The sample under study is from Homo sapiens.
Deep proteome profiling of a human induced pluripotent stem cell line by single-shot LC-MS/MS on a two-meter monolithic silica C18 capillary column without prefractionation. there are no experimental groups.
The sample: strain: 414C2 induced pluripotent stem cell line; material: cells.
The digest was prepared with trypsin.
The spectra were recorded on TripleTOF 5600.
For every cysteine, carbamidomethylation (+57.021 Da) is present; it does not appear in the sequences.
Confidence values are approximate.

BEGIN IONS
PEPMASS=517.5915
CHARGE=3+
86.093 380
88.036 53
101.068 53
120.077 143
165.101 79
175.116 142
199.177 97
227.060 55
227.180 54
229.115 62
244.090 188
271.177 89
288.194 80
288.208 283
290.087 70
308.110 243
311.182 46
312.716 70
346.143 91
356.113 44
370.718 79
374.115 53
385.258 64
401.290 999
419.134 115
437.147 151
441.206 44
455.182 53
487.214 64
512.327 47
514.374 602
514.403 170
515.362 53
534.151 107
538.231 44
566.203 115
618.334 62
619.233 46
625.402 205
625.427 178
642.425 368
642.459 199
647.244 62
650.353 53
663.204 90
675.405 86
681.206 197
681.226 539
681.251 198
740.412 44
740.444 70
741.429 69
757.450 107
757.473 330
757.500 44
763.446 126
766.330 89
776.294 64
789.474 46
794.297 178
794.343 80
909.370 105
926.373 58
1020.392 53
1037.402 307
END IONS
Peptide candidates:
#1 FCEEDIDQILLR (99%)
Mods: only the fixed ones
Formula: C67H107N17O23S
Monoisotopic mass: 1549.7446 Da
Share of listed intensity explained: 53%
Backbone bonds with an ion: 10 of 11
Precursor neutral mass: 1549.753 Da
Residues the ladder does not order: F1-C2
Peaks accounted for: 175.116 (y1), 271.177 (y2-NH3), 288.208 (y2), 308.110 (b2), 370.718 (y6-NH3^2+), 401.290 (y3), 419.134 (b3-H2O), 437.147 (b3), 514.374 (y4), 534.151 (int CEED), 566.203 (b4), 625.402 (y5-NH3), 642.425 (y5), 663.204 (b5-H2O), 681.226 (b5), 740.444 (y6-NH3), 757.450 (y6), 776.294 (b6-H2O), 794.297 (b6), 1037.402 (b8)